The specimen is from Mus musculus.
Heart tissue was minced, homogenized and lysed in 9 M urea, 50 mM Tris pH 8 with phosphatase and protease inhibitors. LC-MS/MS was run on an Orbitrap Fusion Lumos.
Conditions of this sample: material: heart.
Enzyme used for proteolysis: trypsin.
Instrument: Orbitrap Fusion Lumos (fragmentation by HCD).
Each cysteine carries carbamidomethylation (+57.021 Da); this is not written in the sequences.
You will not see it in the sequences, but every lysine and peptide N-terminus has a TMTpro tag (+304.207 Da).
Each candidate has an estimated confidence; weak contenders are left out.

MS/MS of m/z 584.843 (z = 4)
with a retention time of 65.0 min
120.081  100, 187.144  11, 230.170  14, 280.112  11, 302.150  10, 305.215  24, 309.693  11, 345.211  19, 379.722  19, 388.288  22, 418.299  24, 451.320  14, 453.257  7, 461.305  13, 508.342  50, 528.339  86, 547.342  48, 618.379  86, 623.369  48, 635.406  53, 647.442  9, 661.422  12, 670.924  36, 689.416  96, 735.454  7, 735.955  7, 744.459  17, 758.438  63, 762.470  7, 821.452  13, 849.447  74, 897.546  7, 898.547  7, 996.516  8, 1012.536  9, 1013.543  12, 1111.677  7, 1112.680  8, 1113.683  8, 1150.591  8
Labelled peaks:
451.320 → y1 +K
508.342 → y2 +G
623.369 → y3 +D
528.339 → y4^2 +K
635.406 → y6^2 +TI
670.924 → y7^2 +A
744.459 → y8^2 +F
418.299 → b1 +I
547.342 → b2 +E
618.379 → b3 +A
689.416 → b4 +A
849.447 → b5 +C
996.516 → b6 +F
735.454 → y8-H2O^2
1150.591 → b8-H2O
661.422 → a4
821.452 → a5
647.442 → internal TIK
762.470 → internal TIKD
120.081 → imm F
305.215 → intact tag
735.955 → y8-H2O^2 isotope
Possible identities: {"IEAACFATIKDGK": "secure"}
Mods: only the fixed ones | Formula: C86[13C]21H177N19[15N]6O29S | Backbone bonds with an ion: 11 of 12 | Source protein: Isocitrate dehydrogenase [NAD] subunit alpha, mitochondrial (Idh3a, Q9D6R2) | Species: Mus musculus | Order not fixed by the main ion series: T8-I9